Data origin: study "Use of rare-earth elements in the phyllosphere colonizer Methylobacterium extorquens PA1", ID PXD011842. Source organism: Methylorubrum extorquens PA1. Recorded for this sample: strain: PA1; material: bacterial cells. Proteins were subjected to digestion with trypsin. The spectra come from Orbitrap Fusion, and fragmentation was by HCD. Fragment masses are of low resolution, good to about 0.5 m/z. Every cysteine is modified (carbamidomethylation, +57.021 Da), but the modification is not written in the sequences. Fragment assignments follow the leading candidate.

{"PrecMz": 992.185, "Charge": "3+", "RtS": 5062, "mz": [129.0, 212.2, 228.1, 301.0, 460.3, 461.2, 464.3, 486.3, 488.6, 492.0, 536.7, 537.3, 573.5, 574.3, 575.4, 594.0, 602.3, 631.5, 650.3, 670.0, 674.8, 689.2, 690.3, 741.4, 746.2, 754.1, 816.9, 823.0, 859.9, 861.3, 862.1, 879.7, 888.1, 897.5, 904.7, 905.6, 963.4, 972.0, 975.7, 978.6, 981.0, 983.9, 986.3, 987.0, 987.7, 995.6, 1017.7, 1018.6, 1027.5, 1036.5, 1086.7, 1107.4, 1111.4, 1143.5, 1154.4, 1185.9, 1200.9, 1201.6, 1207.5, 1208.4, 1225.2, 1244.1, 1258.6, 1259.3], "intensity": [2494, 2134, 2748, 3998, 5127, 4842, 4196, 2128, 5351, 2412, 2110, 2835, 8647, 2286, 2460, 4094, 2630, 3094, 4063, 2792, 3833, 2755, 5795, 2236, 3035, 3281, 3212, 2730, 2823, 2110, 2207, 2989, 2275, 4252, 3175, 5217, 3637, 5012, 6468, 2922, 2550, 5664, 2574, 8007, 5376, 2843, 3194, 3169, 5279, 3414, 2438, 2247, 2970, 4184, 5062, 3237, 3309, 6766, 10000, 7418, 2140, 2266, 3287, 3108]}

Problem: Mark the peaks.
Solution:
460.3: y(4)+
575.4: y(5)+ +D
690.3: y(6)+ +D
1017.7: y(9)+ +LVD
573.5: y(10)++ +K
741.4: b(7)+
488.6: b(9)++ +YA
536.7: b(10)++ +P
1143.5: b(21)++
1200.9: b(22)++ +D
1258.6: b(23)++ +D
1244.1: y(23)-H2O++
129.0: a(1)+
904.7: y(8)+ or b(8)+
1036.5: y(19)++ or b(19)++
986.3: p-H2O+++

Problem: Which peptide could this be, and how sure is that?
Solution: RITVAEAYAPLIAEESDKLVDDDALTR
Probability: 99%
Next best: -

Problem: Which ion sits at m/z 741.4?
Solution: m/z 741.4: b(7)+, the first 7 residues (RITVAEA), charge 1+.

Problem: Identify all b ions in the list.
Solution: b7, b9, b10, b21, b22 and b23.